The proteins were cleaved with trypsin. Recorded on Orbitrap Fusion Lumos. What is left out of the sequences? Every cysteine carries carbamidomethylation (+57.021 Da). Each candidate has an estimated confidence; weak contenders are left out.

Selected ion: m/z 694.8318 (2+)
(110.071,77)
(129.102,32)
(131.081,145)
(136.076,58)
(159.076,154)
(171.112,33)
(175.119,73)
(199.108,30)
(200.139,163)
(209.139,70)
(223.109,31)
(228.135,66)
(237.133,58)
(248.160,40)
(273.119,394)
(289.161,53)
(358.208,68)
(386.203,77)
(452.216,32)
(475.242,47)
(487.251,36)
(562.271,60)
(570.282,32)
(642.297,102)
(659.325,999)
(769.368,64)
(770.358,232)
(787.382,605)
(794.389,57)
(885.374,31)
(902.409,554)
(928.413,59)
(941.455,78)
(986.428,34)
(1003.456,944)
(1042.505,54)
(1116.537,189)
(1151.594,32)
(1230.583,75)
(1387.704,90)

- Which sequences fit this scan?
  SANLTDQPSWNR (prob. 99%)

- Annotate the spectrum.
  a2 at 131.081, b2 at 159.076, y1 at 175.119, internal-NL-CO at 200.139, internal-NL at 228.135, b3 at 273.119, y2 at 289.161, a4 at 358.208, b4 at 386.203, y3 at 475.242, b5 at 487.251, y4 at 562.271, y5-NH3 at 642.297, y5 at 659.325, y6-H2O at 769.368, y6-NH3 at 770.358, y6 at 787.382, y7 at 902.409, y8-NH3 at 986.428, y8 at 1003.456, y9 at 1116.537, y10 at 1230.583

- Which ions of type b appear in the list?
  b2, b3, b4 and b5.

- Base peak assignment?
  It is y5 at m/z 659.325: the last 5 residues (PSWNR), charge 1+.

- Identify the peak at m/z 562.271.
  That's y4 at m/z 562.271, in other words the last 4 residues (SWNR), charge 1+.